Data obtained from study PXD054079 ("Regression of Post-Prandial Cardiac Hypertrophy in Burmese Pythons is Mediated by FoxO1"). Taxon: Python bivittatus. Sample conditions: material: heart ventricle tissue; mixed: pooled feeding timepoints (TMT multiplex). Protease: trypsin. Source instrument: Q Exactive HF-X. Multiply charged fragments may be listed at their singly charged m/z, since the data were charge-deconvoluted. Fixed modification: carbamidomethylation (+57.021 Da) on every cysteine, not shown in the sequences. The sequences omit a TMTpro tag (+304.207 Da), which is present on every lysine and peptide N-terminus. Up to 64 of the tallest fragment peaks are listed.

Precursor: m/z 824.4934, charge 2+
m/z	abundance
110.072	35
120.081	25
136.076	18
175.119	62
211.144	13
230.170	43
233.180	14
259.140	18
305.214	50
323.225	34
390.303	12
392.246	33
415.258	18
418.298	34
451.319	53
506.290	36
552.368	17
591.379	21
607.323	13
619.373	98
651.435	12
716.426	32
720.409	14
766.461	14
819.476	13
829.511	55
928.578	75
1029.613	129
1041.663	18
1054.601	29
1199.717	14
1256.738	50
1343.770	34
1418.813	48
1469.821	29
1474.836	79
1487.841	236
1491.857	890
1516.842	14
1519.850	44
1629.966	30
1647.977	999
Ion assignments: 175.119 y1; 259.140 y2-NH3; 305.214 tag ion; 392.246 b1; 506.290 b3; 591.379 a4; 607.323 y5; 619.373 b4; 716.426 b5; 720.409 y6; 819.476 y7; 829.511 b6; 928.578 b7; 1029.613 y9; 1041.663 b8; 1199.717 y11; 1256.738 y12; 1647.977 precursor
Likeliest peptide: SGGLPLVLSMLTR
Confidence: 0.99
Modifications: only the fixed ones
Bonds covered: 9 of 12